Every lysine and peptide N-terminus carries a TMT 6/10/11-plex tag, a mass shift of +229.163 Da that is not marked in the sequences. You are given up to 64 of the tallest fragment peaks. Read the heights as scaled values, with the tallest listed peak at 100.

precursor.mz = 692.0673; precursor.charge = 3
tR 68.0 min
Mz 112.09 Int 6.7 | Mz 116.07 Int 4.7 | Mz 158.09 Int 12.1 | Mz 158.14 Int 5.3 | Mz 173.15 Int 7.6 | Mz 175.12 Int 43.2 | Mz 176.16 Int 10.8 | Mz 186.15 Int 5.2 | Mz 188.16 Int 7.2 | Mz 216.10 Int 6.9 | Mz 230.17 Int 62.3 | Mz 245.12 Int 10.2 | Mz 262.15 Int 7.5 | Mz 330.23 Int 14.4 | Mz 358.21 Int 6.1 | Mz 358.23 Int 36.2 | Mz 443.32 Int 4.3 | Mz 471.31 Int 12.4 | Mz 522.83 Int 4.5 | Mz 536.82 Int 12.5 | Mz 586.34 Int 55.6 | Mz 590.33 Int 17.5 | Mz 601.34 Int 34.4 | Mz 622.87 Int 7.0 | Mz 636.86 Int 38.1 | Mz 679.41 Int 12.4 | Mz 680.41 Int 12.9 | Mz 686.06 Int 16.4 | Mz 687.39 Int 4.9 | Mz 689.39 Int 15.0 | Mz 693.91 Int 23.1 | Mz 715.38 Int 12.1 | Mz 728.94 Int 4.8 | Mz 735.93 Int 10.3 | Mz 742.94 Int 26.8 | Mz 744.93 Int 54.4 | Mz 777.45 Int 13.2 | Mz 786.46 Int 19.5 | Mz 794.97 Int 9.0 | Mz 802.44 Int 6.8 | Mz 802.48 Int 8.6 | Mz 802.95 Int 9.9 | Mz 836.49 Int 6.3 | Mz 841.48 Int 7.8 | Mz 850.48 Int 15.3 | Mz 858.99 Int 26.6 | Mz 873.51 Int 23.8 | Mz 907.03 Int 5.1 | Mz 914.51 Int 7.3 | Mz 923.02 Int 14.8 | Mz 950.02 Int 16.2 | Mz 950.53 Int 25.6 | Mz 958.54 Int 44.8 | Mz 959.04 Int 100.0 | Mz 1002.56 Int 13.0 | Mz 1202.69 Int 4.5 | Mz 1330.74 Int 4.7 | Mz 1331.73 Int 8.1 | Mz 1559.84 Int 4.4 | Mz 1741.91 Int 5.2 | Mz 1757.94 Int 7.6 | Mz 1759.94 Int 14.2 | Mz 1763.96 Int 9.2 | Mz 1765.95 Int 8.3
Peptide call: QLDEKEALVSQLSR - 0.99
Formula: C84[13C]8H158N22[15N]2O29
Calculated mass: 2073.1836 Da
Bonds covered: 13 of 13
Ions assigned: 175.12 -> y1; 262.15 -> y2; 590.33 -> y5; 689.39 -> y6; 802.48 -> y7; 873.51 -> y8; 1002.56 -> y9; 680.41 -> y10^2; 744.93 -> y11^2; 802.44 -> y12^2; 858.99 -> y13^2; 358.23 -> b1; 471.31 -> b2; 586.34 -> b3; 715.38 -> b4; 536.82 -> b5^2; 601.34 -> b6^2; 636.86 -> b7^2; 742.94 -> b9^2; 786.46 -> b10^2; 850.48 -> b11^2; 907.03 -> b12^2; 158.09 -> y1-NH3; 245.12 -> y2-NH3; 358.21 -> y3-NH3; 735.93 -> y11-H2O^2; 777.45 -> b10-H2O^2; 841.48 -> b11-H2O^2; 330.23 -> a1; 443.32 -> a2; 687.39 -> a4; 686.06 -> prec-H2O^3; 216.10 -> internal SQ; 112.09 -> Imm-R-NH3; 230.17 -> whole tag; 802.95 -> y12^2 iso1

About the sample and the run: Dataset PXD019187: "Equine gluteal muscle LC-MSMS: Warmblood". The sample analysed here came from Equus caballus. The study asks which molecular changes drive myofibrillar myopathy (MFM) in Warmblood horses. Gluteus medius biopsies from 5 MFM and 4 control Warmblood horses were profiled by TMT10 quantitative proteomics alongside a separate mRNA-seq dataset. Sample conditions: strain: Warmblood; material: gluteus medius muscle; mixed groups: myofibrillar myopathy and control horses in one TMT10 set; extract: RIPA buffer protein extract, tryptic peptides. The peptides come from proteins digested with trypsin. Acquisition was done on Q Exactive HF.